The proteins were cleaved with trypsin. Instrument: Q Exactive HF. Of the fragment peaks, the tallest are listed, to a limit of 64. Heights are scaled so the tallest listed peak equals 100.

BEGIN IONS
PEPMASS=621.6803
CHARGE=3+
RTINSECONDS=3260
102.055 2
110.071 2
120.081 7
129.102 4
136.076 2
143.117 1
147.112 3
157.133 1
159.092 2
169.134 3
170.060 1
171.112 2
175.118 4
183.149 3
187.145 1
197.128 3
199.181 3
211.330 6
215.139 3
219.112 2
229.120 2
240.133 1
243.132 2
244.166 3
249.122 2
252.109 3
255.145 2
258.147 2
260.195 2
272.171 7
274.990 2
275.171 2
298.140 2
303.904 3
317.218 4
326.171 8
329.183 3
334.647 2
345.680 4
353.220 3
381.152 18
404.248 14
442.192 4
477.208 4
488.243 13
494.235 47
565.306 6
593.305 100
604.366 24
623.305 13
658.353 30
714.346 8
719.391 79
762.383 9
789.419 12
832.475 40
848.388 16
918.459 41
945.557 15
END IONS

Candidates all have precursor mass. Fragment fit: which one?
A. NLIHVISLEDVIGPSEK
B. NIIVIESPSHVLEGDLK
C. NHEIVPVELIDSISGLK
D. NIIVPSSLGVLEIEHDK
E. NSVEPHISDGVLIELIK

Which one? C, NHEIVPVELIDSISGLK. How many b and y ions does each candidate match? 1 for A, 2 for B, 15 for C, 1 for D and 3 for E.

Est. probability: 0.99
Fragment ions:
- 147.112: y1
- 260.195: y2
- 317.218: y3
- 404.248: y4
- 604.366: y6
- 719.391: y7
- 832.475: y8
- 945.557: y9
- 252.109: b2
- 381.152: b3
- 494.235: b4
- 593.305: b5
- 345.680: b6 2+
- 789.419: b7
- 918.459: b8
- 129.102: y1-H2O
- 477.208: b4-NH3
- 565.306: a5
- 143.117: int GL-CO
- 169.134: int VP-CO
- 171.112: int GL
- 197.128: int VP
- 215.139: int EI-CO
- 240.133: int ISG-H2O
- 243.132: int EI
- 258.147: int ISG
- 326.171: int PVE
- 102.055: immonium E
- 110.071: immonium H